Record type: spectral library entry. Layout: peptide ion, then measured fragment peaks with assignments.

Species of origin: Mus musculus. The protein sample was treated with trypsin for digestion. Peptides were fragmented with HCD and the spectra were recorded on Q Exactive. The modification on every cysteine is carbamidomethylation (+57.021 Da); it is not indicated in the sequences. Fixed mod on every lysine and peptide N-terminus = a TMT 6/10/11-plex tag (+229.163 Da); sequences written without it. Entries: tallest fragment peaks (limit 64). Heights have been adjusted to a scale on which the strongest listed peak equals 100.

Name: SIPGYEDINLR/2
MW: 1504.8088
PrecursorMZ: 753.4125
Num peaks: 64
102.0555 3 imm. E
110.0717 13
112.0874 3 imm. R-NH3
116.0710 3
136.0758 6 imm. Y
155.0817 3 int(PG)
156.1136 3
158.0926 6 y(1)-NH3
173.1497 5
175.1191 22 y(1)
175.1565 3
176.1598 7
186.1531 6
188.1597 10
200.1395 3 int(IN-CO)
228.1346 4 int(IN)
230.1703 100 tag ion
248.1807 4
271.1765 4 y(2)-NH3
287.1920 4
288.2037 4 y(2)
289.2073 18 a(1)
299.1919 7
315.2596 13
317.2023 61 b(1)
333.1886 3
343.2543 20
369.2114 4
376.2757 18
384.2814 3
385.2202 4 y(3)-NH3
402.2917 20 a(2)
412.2758 5 b(2)-H2O
414.2928 3
430.2866 24 b(2)
447.1877 5 int(PGYE)
447.3132 7
456.3389 4
471.3136 7
472.7949 5
490.3187 8
504.3359 3
515.3306 33 y(4)
529.3187 6
560.3971 3
562.2150 9 int(PGYED)
571.3657 11
584.3613 6 b(4)
589.3868 4
605.3829 3
608.3727 3
630.3591 6 y(5)
683.3928 3
692.4150 4
700.4103 5
721.4138 7
721.9164 8
867.5168 3
913.5098 5
934.5432 3
991.4961 10 b(7)
1076.5382 16 y(9)
1349.6630 3
1351.6842 3
Estimated confidence: very strong

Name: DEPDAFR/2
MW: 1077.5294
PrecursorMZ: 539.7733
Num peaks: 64
102.0554 6 imm. E
110.0717 3
112.0873 10 imm. R-NH3
114.0918 16
115.0870 7
116.0710 17
120.0811 62 imm. F
142.0863 7
144.1021 9
146.0813 7
158.0926 34 y(1)-NH3
158.1177 80
170.1176 11
172.1332 5
175.1191 96 y(1)
184.1335 7
186.0762 63
187.0718 3 int(DA)
188.1283 46
188.1600 3
190.0712 7
190.0978 19
191.1179 20 int(AF-CO)
200.1283 6
202.1439 5
213.0871 7 int(PD)
219.1129 6 int(AF)
228.1596 6
230.1390 3
230.1704 25 tag ion
244.1546 9
273.2122 11
284.1245 8 int(PDA)
301.1763 3
305.1606 18 y(2)-NH3
317.1707 8
322.1876 9 y(2)
324.1184 3
329.1706 12
333.2021 8
345.1972 56 b(1)
347.2181 5
358.1875 9
373.1973 19
375.2487 12
376.1979 6 y(3)-NH3
376.2758 3
377.1924 6
393.2246 100 y(3)
446.2447 28 a(2)
474.2397 50 b(2)
522.2659 3
571.2924 3 b(3)
605.3046 36 y(5)
614.3339 9
686.3193 94 b(4)
716.3376 5 y(6)-H2O
734.3474 19 y(6)
757.3556 18 b(5)
849.3752 3
876.4293 3
906.3911 3
921.4102 10
924.4234 12
Estimated confidence: very strong

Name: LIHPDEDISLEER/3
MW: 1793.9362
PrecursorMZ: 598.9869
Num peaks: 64
102.0555 3 imm. E
110.0717 47 imm. H
112.0875 2 imm. R-NH3
115.0870 3
116.0709 4
141.1023 3
158.0925 8 y(1)-NH3
167.0818 2
173.1287 4 int(IS-CO)
175.1191 31 y(1)
176.1598 2
185.0922 17 int(PD-CO)
201.1236 5 int(IS)
213.0871 39 int(PD)
230.1703 33 tag ion
235.1189 2 int(HP)
245.0770 6 int(DE)
252.0974 2
259.0923 2 int(EE)
269.1248 3
283.2051 3
286.1515 2 y(2)-H2O
287.1351 5 y(2)-NH3
297.2023 7 b(3)++
304.1617 34 y(2)
314.1337 2
315.2594 21 a(1)
324.1190 2 int(PDE-H2O)
330.1657 2 int(SLE)
342.1296 12 int(PDE)
342.2536 2
342.2708 2
343.2543 87 b(1)
360.1037 5 int(DED)
360.2806 2
376.2766 2
398.1671 4
403.2423 14 b(5)++
427.1833 2
428.3439 17 a(2)
433.2045 4 y(3)
439.1461 5
453.7670 2
455.3359 2
456.3386 100 b(2)
457.1568 25 int(PDED)
467.7646 4 b(6)++
516.2731 2 b(7)-H2O++
525.2773 16 b(7)++
529.2625 2 y(4)-NH3
542.2452 2
546.2882 6 y(4)
565.4029 24 a(3)
567.8227 2
591.3419 2
593.3975 40 b(3)
616.3340 4 b(9)-H2O++
633.3207 27 y(5)
746.4043 24 y(6)
861.4316 13 y(7)
972.4629 4 y(8)-H2O
990.4741 12 y(8)
1105.5026 12 y(9)
1202.5537 3 y(10)
Estimated confidence: very strong

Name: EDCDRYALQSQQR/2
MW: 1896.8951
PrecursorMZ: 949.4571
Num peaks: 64
101.0715 9 imm. Q
112.0875 17 imm. R-NH3
115.0873 16
116.0711 19
136.0762 17 imm. Y
157.1087 7 y(1)-H2O
158.0931 26 y(1)-NH3
158.1178 27
175.1193 100 y(1)
216.0981 7 int(QS)
225.1349 7
230.1708 63 tag ion
268.1410 9
286.1515 20 y(2)-NH3
327.1306 7
331.2188 32 a(1)
359.0280 7
359.2126 41 b(1)
432.1658 7 int(CDR)
453.7064 7
474.2411 98 b(2)
518.2689 9 y(4)
575.3105 59 y(9)++
575.8128 64 y(9)++ 13C
612.8015 7
646.3255 18 y(5)
667.3331 7
668.3371 7
677.3157 7
691.3223 9
712.8380 67 y(11)++
713.3406 93 y(11)++ 13C
731.2857 18 b(4)-H2O
749.2974 77 b(4)
759.4122 28 y(6)
770.3526 9 y(12)++
770.8530 25
785.8781 7
798.8721 7
830.4479 18 y(7)
862.8949 9
863.3868 22
871.4093 27
888.3739 14 b(5)-NH3
895.4480 16
904.4476 18
907.4057 7
910.9288 24
919.4387 32
919.9409 71
928.9487 8
932.4359 22
932.9359 32
940.4517 20 precursor-H2O++
940.9512 87 precursor-NH3++
993.5135 45 y(8)
1051.4365 7 b(6)-NH3
1090.5814 8
1122.4736 8 b(7)-NH3
1123.4719 16
1133.5842 9
1149.6152 9 y(9)
1407.6542 14 y(11)-NH3
1724.7655 15
Estimated confidence: very strong

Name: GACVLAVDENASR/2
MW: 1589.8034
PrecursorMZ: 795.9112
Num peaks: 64
110.0717 4
112.0874 4 imm. R-NH3
116.0709 3
120.0813 8
136.0758 4
158.0925 8 y(1)-NH3
175.1192 22 y(1)
176.1599 3
186.1532 4
188.1599 11
213.0875 9
230.1704 100 tag ion
244.0932 3
245.1243 5 y(2)-NH3
248.1812 4
287.1926 14 b(1)
315.2597 4
330.2335 15 a(2)
343.2538 16
358.2293 35 b(2)
376.2762 43
402.7894 8
435.7188 4
447.2320 14 y(4)
459.3138 8
460.2256 10
489.3599 17
490.2645 10 a(3)
493.2988 4
518.2612 20 b(3)
521.2918 23
573.3563 7
576.2742 37 y(5)
586.3405 28
588.2833 4
589.3329 13 a(4)
594.7904 4
603.3679 9
603.7919 9
617.3288 25 b(4)
630.3553 13
636.4274 8
652.2875 3
658.3510 24
691.3012 3 y(6)
701.4172 4
715.3818 12
730.4113 19 b(5)
737.4722 3
764.4387 5
764.9401 40
801.4501 26 b(6)
828.4634 5
861.4070 8 y(8)
900.5151 5 b(7)
943.5393 10
956.5325 3
974.4906 10 y(9)
1015.5433 11 b(8)
1371.7361 8
1373.7502 3
1433.6852 12
1435.6829 8
1436.6917 10
Estimated confidence: very strong